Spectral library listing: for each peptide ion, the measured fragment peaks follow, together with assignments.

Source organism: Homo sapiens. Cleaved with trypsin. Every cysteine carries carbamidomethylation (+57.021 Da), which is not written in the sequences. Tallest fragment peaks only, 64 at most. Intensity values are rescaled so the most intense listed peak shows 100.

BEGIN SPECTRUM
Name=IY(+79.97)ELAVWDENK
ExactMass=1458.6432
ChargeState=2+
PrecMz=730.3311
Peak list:
670.283: 100% = b5
691.301: 90% = y5
599.248: 78% = b4
861.413: 78% = y7
790.375: 62% = y6
487.163: 62%
974.492: 56% = y8
505.223: 50% = y4
769.354: 43% = b6
357.121: 42% = b2
672.290: 39%
855.505: 36%
983.552: 30%
1128.610: 22%
448.276: 22%
721.859: 20%
498.189: 20%
689.839: 20%
673.821: 19%
487.181: 18%
562.374: 18%
586.244: 17%
663.850: 17%
702.844: 17%
975.558: 17%
439.159: 16%
387.167: 16%
621.823: 16%
966.544: 16%
681.841: 16%
671.297: 15%
960.448: 15%
350.109: 15%
520.276: 15%
311.106: 15%
301.117: 15%
773.340: 15% = y6-NH3
382.248: 14%
599.266: 14%
1347.598: 14%
755.358: 14%
985.652: 14%
227.144: 13%
1104.536: 13%
546.206: 13%
762.285: 13%
1049.456: 13%
656.220: 13%
749.392: 13%
510.236: 13%
486.168: 13% = b3
762.350: 13%
828.736: 13%
301.130: 12%
655.831: 12%
865.488: 12%
976.406: 12%
677.360: 12%
897.381: 12%
486.156: 11%
585.195: 11%
811.351: 11%
691.336: 11%
709.435: 11%
END SPECTRUM
Confidence: 99%